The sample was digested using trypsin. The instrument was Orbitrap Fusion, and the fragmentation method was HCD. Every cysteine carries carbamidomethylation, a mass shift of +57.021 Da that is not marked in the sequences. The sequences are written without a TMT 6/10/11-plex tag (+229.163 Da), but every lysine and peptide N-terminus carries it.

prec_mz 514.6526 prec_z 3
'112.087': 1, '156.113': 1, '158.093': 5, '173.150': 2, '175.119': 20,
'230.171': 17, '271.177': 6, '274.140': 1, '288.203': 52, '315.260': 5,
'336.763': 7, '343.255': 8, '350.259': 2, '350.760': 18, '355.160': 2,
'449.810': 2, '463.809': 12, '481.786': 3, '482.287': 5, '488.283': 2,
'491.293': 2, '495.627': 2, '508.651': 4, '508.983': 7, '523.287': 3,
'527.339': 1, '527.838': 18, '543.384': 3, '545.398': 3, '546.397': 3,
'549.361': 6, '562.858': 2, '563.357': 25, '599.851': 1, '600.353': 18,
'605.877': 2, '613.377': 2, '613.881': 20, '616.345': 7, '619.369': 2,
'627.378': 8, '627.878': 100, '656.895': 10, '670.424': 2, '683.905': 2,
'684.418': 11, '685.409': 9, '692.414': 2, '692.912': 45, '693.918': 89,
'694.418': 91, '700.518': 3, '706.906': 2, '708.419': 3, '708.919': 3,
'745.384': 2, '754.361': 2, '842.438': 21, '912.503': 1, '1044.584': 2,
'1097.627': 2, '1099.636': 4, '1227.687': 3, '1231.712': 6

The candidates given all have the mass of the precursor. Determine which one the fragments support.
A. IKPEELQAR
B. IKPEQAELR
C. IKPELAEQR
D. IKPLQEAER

Chosen: B (IKPEQAELR).

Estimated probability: 0.99
Fragment assignments:
* 175.12 = y1
* 288.20 = y2
* 488.28 = y4
* 616.35 = y5
* 745.38 = y6
* 842.44 = y7
* 600.35 = y8^2+
* 343.26 = b1
* 700.52 = b2
* 350.76 = b2^2+
* 463.81 = b4^2+
* 527.84 = b5^2+
* 563.36 = b6^2+
* 627.88 = b7^2+
* 684.42 = b8^2+
* 158.09 = y1-NH3
* 271.18 = y2-NH3
* 619.37 = b7-NH3^2+
* 315.26 = a1
* 508.65 = precursor-H2O^3+
* 508.98 = precursor-NH3^3+
* 355.16 = int(PEQ)
* 112.09 = imm(R-NH3)
* 230.17 = cleaved tag